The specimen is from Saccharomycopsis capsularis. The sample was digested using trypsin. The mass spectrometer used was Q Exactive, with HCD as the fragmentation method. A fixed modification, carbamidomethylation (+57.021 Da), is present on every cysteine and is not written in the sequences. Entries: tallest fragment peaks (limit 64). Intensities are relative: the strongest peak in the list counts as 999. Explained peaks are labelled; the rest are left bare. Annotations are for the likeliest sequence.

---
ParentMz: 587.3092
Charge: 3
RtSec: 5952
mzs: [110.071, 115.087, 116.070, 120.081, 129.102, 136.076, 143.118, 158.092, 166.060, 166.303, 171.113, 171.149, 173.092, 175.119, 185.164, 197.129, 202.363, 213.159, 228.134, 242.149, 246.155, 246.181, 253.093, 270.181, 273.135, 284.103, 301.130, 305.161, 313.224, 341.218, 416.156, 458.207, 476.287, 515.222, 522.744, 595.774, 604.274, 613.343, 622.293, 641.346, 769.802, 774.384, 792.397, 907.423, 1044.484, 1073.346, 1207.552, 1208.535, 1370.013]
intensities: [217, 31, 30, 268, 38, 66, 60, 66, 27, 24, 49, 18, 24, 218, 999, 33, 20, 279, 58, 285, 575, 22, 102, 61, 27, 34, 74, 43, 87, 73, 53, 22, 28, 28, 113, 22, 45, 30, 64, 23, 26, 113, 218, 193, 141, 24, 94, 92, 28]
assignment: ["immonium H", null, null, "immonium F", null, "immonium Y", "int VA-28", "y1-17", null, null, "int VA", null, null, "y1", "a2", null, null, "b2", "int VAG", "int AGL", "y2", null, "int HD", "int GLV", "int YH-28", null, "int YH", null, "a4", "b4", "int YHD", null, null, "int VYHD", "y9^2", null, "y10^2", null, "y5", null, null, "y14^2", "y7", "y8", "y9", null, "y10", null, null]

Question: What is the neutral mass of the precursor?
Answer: 1758.906 Da [(m/z − 1.00728) × 3].

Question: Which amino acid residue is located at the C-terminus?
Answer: Residue: arginine (R).

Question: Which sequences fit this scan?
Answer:
1) LVAGLVYHDGLFNDAR [0.99]

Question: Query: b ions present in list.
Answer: b2 and b4.

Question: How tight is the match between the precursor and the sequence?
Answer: Expected m/z 587.3090; deviation +0.3 ppm.

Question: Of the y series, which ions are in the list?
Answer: y1, y2, y5, y7, y8, y9, y10 and y14.